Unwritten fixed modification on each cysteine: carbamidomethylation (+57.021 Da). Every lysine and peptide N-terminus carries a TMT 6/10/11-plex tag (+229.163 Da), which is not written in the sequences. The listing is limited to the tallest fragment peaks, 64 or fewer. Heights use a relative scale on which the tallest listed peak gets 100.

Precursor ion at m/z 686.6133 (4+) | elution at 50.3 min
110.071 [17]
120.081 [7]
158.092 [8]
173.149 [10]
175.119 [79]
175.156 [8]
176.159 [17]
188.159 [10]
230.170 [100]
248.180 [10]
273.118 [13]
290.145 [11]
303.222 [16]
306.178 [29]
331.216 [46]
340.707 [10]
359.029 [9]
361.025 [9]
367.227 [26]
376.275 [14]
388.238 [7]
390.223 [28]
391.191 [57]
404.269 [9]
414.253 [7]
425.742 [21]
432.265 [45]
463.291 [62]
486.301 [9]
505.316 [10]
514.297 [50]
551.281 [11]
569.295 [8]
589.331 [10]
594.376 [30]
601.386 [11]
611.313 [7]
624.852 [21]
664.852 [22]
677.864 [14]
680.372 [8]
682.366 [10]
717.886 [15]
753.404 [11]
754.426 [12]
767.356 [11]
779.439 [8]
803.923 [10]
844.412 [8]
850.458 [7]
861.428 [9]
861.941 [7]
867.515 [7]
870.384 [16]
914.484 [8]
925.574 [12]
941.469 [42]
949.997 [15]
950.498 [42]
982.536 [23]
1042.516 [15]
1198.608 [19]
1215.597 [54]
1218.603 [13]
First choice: HFPPAAATDTAADAHDPARPGAK [0.99]
Modifications: only the fixed ones; Elemental formula: C115[13C]8H189N33[15N]2O36; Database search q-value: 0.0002; Protein: Alpha-2-macroglobulin (A2M, Q7SIH1); Position in protein: 941-963; Protein's organism: Bos taurus; Neutral mass: 2742.424 Da
Ion assignments:
imm H: 110.071
imm F: 120.081
cleaved tag: 230.170
b3^2+: 306.178
b1: 367.227
y1: 376.275
b5^2+: 390.223
b6^2+: 425.742
y7^2+: 463.291
a2: 486.301
b2: 514.297
b9^2+: 569.295
y9^2+: 589.331
y4: 601.386
y10^2+: 624.852
y11^2+: 682.366
y12^2+: 717.886
y13^2+: 753.404
b5: 779.439
y14^2+: 803.923
y7: 925.574

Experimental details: Biological source: Bos taurus. Experimental condition: strain: Holstein; material: blood plasma. Peptides were generated by digestion with trypsin. Measurements were performed with Q Exactive Plus as the instrument.